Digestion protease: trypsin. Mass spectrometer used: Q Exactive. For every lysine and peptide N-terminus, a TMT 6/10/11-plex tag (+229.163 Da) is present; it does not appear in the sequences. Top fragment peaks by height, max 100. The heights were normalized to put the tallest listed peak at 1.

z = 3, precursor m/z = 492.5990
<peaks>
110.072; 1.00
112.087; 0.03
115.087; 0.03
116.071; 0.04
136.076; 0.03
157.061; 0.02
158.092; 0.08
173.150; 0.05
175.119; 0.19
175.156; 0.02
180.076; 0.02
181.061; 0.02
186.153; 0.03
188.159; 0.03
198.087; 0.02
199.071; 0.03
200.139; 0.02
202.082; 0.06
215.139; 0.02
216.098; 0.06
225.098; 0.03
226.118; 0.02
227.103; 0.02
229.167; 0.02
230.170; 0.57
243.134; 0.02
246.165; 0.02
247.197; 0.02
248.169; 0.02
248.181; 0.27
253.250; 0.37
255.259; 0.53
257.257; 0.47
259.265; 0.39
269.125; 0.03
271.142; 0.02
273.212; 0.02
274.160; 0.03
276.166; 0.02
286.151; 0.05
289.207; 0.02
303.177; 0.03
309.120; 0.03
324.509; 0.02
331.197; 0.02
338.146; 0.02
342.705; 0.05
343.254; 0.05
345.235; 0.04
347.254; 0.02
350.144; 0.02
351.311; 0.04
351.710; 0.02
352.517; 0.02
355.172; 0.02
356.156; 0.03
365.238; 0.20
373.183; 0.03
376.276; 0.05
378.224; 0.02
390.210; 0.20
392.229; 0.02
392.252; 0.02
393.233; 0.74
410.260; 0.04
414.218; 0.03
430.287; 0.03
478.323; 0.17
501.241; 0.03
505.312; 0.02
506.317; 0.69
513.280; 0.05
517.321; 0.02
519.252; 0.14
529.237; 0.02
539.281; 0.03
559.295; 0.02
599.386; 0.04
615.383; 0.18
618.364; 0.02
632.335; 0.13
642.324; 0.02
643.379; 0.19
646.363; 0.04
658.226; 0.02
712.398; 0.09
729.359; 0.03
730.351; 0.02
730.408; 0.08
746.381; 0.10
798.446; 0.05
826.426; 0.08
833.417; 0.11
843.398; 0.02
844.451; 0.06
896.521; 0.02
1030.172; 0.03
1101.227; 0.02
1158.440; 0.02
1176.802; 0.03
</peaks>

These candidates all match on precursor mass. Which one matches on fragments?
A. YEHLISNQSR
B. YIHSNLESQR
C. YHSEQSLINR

Result: B, YIHSNLESQR. Matched b and y fragment ions: 3 for A, 12 for B and 4 for C.

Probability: 99%
Explained peaks: 110.072 -> imm H, 112.087 -> imm R-NH3, 136.076 -> imm Y, 158.092 -> y1-NH3, 175.119 -> y1, 198.087 -> SQ-H2O internal, 202.082 -> SN internal, 215.139 -> LE-CO internal, 216.098 -> SQ internal, 225.098 -> HS internal, 230.170 -> tag ion, 243.134 -> LE internal, 286.151 -> y2-NH3, 303.177 -> y2, 365.238 -> a1, 373.183 -> y3-NH3, 390.210 -> y3, 393.233 -> b1, 414.218 -> b5-NH3 2+, 478.323 -> a2, 501.241 -> y4-H2O, 506.317 -> b2, 519.252 -> y4, 615.383 -> a3, 632.335 -> y5, 643.379 -> b3, 712.398 -> b4-H2O, 729.359 -> y6-NH3, 730.408 -> b4, 746.381 -> y6, 833.417 -> y7, 844.451 -> b5